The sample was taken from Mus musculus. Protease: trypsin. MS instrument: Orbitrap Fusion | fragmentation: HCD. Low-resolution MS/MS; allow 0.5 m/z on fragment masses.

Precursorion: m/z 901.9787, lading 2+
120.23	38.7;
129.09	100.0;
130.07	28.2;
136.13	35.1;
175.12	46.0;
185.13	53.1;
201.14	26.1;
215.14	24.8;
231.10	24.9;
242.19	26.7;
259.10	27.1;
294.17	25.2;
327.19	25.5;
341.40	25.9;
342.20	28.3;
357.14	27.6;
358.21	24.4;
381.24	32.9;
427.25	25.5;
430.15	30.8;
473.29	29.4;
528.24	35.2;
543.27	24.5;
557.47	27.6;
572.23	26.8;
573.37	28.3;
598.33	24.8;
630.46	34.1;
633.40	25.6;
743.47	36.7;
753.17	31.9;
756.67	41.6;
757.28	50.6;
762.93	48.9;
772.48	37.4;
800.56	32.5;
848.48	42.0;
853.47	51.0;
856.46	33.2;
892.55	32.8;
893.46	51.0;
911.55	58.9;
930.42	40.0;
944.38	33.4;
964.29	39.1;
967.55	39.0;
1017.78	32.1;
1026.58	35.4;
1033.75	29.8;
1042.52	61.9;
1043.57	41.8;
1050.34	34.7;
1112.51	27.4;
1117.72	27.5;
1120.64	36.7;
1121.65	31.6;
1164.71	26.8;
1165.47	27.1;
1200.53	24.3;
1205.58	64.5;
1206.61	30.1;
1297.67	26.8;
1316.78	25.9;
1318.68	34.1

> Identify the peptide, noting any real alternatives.
KLQDLYMALQAFSFK (near certain, 99%)

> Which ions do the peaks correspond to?
129.09 y1-H2O
1205.58 y10
1042.52 y9
911.55 y8
1043.57 y9 13C
120.23 imm(F)
743.47 b6-H2O
528.24 y4
136.13 imm(Y)
1318.68 y11
381.24 y3
1206.61 y10 13C
342.20 a3
242.19 b2
294.17 y2
598.33 b5

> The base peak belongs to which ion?
m/z 129.09 corresponds to y1-H2O, i.e. the last residue (K), charge 1+ after loss of water.

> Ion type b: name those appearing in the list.
b2 and b5.